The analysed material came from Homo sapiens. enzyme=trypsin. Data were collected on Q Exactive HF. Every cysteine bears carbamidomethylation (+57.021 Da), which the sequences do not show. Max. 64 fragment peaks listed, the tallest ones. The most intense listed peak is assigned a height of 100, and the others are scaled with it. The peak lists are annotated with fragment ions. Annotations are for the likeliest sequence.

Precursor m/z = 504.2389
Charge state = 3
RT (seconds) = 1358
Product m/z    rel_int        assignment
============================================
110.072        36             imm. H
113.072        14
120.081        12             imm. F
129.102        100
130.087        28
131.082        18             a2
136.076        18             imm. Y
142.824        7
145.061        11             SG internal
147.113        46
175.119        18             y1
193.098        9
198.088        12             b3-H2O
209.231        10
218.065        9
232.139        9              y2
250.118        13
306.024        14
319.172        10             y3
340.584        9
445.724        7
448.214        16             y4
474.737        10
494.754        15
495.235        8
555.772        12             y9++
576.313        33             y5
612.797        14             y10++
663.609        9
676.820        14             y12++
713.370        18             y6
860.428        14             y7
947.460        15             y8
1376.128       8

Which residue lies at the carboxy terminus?
Residue: arginine (R).

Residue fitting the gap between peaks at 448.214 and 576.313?
The peaks are 128.099 apart, matching lysine (K) with residue mass 128.095.

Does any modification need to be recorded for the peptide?
None to report.

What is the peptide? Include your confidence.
{"ASGANYSFHKESGR": "secure, 99%"}

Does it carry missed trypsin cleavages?
1, C-terminal to K10.

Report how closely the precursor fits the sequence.
Expected m/z 504.2393; deviation -0.8 ppm.